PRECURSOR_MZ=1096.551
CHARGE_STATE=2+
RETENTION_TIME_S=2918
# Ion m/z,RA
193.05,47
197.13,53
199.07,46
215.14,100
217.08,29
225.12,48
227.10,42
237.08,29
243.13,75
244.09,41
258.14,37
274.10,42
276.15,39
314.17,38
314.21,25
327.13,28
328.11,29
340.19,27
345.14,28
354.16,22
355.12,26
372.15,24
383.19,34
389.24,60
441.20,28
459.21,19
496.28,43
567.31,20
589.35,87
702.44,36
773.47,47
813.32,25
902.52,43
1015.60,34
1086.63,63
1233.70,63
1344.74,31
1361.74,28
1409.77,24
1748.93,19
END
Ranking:
1) ELESENEQFAIEALSLIEK [99%]
Modified residues: none
Molecular formula: C96H154N22O36
Share of listed intensity explained: 67%
Cleavages seen: 11 of 18
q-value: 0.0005
Protein match: DNA 3'-5' helicase (Fjoh_0699, A5FM41)
Taxon: Flavobacterium johnsoniae
Residues the ladder does not order: E1-L2, E3-S4, E5-Q8, S15-L16, E18-K19
Explained peaks: y2 = 276.15 | y3 = 389.24 | y5 = 589.35 | y6 = 702.44 | y7 = 773.47 | y8 = 902.52 | y9 = 1015.60 | y10 = 1086.63 | y11 = 1233.70 | b2 = 243.13 | b4 = 459.21 | y2-H2O = 258.14 | y12-NH3 = 1344.74 | b2-H2O = 225.12 | b3-H2O = 354.16 | b4-H2O = 441.20 | b7-H2O = 813.32 | a2 = 215.14 | int(ES-H2O) = 199.07 | int(ES) = 217.08 | int(EN) = 244.09 | int(AIE) = 314.17 | int(LSL) = 314.21 | int(NEQ) = 372.15

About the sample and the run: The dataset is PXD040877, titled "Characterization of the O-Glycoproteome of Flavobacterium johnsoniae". Species: Flavobacterium johnsoniae UW101. Sample details: strain: UW101; material: soluble fraction; extract: SDS-PAGE gel bands, trypsin digest. Protease used: trypsin. The experiment used Orbitrap Fusion Lumos as its mass spectrometer.